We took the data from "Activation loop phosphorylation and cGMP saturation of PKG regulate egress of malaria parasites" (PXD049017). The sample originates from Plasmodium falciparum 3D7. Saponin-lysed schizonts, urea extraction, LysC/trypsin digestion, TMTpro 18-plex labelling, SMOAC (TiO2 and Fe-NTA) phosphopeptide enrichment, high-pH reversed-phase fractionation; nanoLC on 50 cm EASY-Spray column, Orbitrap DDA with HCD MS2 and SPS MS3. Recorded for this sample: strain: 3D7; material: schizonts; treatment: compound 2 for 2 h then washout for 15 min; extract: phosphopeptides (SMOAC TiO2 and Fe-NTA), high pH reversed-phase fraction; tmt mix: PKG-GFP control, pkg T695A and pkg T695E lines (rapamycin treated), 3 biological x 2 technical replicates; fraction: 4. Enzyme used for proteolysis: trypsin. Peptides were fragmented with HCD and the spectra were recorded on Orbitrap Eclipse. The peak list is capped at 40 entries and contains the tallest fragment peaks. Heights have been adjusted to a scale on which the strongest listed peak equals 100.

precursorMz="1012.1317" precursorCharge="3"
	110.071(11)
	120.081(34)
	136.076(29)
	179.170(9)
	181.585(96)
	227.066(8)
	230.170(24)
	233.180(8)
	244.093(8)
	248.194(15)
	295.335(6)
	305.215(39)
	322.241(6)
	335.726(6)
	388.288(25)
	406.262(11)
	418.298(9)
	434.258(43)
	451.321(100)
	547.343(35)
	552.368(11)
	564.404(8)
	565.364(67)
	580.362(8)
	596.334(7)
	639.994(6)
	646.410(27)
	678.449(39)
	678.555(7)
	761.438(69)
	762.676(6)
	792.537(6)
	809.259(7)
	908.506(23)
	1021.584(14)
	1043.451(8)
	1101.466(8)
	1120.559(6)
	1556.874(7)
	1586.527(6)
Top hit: [TMTpro]-ELVDFLS[Phospho]EDS[Phospho]DNGDENLLNK[TMTpro] (0.90)
Elemental formula: C111[13C]14H200N26[15N]4O52P2; Precursor mass error: -0.7 ppm; Bond coverage: 9 of 19; Protein: Eukaryotic translation initiation factor 3 subunit B (PF3D7_0517700, Q8I3T1); Position in protein: 13-32; Order taken from the database: S7-L17
Peak annotations: 451.32 is y1, 761.44 is b4, 565.36 is y2, 434.26 is b1, 678.45 is y3, 305.22 is intact tag, 547.34 is b2, 120.08 is imm. F, 646.41 is b3, 908.51 is b5, 1021.58 is b6, 406.26 is a1, 244.09 is int. EN